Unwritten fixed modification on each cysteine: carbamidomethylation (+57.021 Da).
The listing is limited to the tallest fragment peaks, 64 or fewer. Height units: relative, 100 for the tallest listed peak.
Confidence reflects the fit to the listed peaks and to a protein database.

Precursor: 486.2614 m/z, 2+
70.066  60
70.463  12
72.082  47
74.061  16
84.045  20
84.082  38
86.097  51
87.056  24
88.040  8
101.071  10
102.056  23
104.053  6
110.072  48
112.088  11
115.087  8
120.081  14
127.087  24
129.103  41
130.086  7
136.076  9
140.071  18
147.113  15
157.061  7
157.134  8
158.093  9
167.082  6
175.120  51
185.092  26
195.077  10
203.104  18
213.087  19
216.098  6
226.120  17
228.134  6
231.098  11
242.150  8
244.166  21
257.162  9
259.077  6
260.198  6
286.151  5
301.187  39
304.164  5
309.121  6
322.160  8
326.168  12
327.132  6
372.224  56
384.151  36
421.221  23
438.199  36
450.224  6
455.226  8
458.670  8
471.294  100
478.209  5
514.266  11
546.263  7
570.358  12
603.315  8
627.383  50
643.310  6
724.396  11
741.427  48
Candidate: ETNGVVAGPK
Match probability: 99%
Elemental formula: C41H70N12O15
Precursor error: -0.1 ppm
Share of listed intensity explained: 59%
Bond coverage: 8 of 9
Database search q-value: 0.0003
Precursor neutral mass: 970.508 Da
Identified fragments:
70.066: immonium P
72.082: immonium V
74.061: immonium T
84.045: immonium E-18
84.082: immonium K-17
87.056: immonium N
102.056: a1
129.103: y1-18
130.086: y1-17
147.113: y1
203.104: a2
213.087: b2-18
216.098: TN internal
226.120: AGP internal
228.134: VAG internal
231.098: b2
244.166: y2
301.187: y3
327.132: b3-18
372.224: y4
384.151: b4-18
471.294: y5
570.358: y6
627.383: y7
724.396: y8-17
741.427: y8

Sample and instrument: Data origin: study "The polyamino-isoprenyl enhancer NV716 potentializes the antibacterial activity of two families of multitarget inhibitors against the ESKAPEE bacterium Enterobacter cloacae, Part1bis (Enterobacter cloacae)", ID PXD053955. Material from Enterobacter cloacae was analysed. Recorded for this sample: strain: ATCC 23355; material: cell lysate; extract: streptavidin enrichment of click-labelled proteins. Protease for the digest: trypsin. The mass spectrometer was Q Exactive Plus. Fragments with a clear isotope pattern were recalculated as singly charged ions.